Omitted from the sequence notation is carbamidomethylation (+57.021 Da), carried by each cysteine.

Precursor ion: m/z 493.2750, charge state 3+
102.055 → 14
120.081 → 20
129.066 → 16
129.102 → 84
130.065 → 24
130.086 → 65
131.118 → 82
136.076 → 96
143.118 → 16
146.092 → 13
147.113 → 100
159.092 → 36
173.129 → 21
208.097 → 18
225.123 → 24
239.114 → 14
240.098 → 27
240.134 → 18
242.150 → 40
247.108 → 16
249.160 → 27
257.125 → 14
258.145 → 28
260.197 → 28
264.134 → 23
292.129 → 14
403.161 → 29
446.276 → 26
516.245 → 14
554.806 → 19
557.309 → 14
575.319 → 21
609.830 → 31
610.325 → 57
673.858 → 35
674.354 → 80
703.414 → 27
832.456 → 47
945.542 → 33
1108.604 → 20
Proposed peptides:
  LQQYIEKEWIK [0.99]
Modifications: none
Molecular formula: C70H108N16O19
Calculated mass: 1476.7977 Da
Intensity explained: 76%
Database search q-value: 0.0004
Taxon: Acetivibrio thermocellus
Order not shown by the fragments: L1-Q2
Peak annotations: 102.055 imm(E); 129.102 y1-H2O; 130.086 y1-NH3; 136.076 imm(Y); 147.113 y1; 159.092 imm(W); 225.123 b2-NH3; 240.134 internal EK-H2O; 242.150 b2; 257.125 internal QQ; 258.145 internal EK; 260.197 y2; 264.134 internal QY-CO; 292.129 internal QY; 446.276 y3; 516.245 b4-NH3; 554.806 y8(2+); 557.309 y4-H2O; 575.319 y4; 609.830 y9-H2O(2+); 610.325 y9-NH3(2+); 673.858 y10-H2O(2+); 674.354 y10-NH3(2+); 703.414 y5; 832.456 y6; 945.542 y7; 1108.604 y8

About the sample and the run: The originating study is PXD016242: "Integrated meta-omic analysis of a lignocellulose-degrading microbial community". The sample: organism: SEM1b microbial consortium (Ruminiclostridium thermocellum, Coprothermobacter proteolyticus, Methanothermobacter thermautotrophicus and others); material: cells from culture; medium: spruce cellulose medium; time: 38 h. Proteolysis was carried out with trypsin. Spectra were recorded on Q Exactive using HCD fragmentation.